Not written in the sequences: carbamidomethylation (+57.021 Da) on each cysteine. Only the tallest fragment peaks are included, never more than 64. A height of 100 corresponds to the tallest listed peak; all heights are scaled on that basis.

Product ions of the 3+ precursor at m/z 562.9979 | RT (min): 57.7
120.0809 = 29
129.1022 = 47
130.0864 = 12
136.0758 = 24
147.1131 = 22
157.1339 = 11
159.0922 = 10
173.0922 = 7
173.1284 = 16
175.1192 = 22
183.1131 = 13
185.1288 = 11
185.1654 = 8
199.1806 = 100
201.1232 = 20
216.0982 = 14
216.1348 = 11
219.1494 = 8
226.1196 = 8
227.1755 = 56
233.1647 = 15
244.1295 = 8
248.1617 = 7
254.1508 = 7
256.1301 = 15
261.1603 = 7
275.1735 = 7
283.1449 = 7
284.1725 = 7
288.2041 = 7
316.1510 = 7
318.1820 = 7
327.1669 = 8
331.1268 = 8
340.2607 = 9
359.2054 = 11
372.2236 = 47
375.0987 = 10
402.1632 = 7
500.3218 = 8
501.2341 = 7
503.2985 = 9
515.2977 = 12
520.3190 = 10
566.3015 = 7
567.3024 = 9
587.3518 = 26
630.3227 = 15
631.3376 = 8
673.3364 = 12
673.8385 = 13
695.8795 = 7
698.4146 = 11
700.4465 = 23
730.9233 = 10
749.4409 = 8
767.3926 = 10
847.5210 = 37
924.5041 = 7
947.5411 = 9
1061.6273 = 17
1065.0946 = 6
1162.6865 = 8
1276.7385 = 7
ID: LLLANTDVFLSKPQK
Confidence in the match: 99%
Molecular formula: C78H131N19O22
Monoisotopic mass: 1685.9716 Da
Precursor error: +0.2 ppm
Protein: Peroxiredoxin-like 2A (PRXL2A, Q9BRX8)
Position in protein: 29-43
Protein's organism: Homo sapiens
Measured neutral mass: 1685.972 Da
Order not shown by the fragments: A4-F9
Fragment annotation:
120.0809 = 29 immonium F
129.1022 = 47 y1-H2O
130.0864 = 12 y1-NH3
136.0758 = 24 ?
147.1131 = 22 y1
157.1339 = 11 ?
159.0922 = 10 ?
173.0922 = 7 ?
173.1284 = 16 ?
175.1192 = 22 ?
183.1131 = 13 ?
185.1288 = 11 ?
185.1654 = 8 ?
199.1806 = 100 a2
201.1232 = 20 ?
216.0982 = 14 ?
216.1348 = 11 ?
219.1494 = 8 ?
226.1196 = 8 ?
227.1755 = 56 b2
233.1647 = 15 ?
244.1295 = 8 ?
248.1617 = 7 ?
254.1508 = 7 ?
256.1301 = 15 ?
261.1603 = 7 ?
275.1735 = 7 y2
283.1449 = 7 ?
284.1725 = 7 ?
288.2041 = 7 ?
316.1510 = 7 int. TDV
318.1820 = 7 ?
327.1669 = 8 ?
331.1268 = 8 int. NTD
340.2607 = 9 b3
359.2054 = 11 ?
372.2236 = 47 y3
375.0987 = 10 ?
402.1632 = 7 int. ANTD
500.3218 = 8 y4
501.2341 = 7 ?
503.2985 = 9 ?
515.2977 = 12 ?
520.3190 = 10 ?
566.3015 = 7 ?
567.3024 = 9 ?
587.3518 = 26 y5
630.3227 = 15 ?
631.3376 = 8 ?
673.3364 = 12 ?
673.8385 = 13 ?
695.8795 = 7 ?
698.4146 = 11 ?
700.4465 = 23 y6
730.9233 = 10 y13^2
749.4409 = 8 ?
767.3926 = 10 ?
847.5210 = 37 ?
924.5041 = 7 ?
947.5411 = 9 ?
1061.6273 = 17 ?
1065.0946 = 6 ?
1162.6865 = 8 ?
1276.7385 = 7 ?

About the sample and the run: Material from Homo sapiens was analysed. Experimental condition: clinical group: histologically normal; time: fetal; material: gut; extract: basic reversed-phase peptide fractionation; method: basic reversed-phase fractionation, LTQ Orbitrap Elite; fraction: 03. Fragmentation: HCD.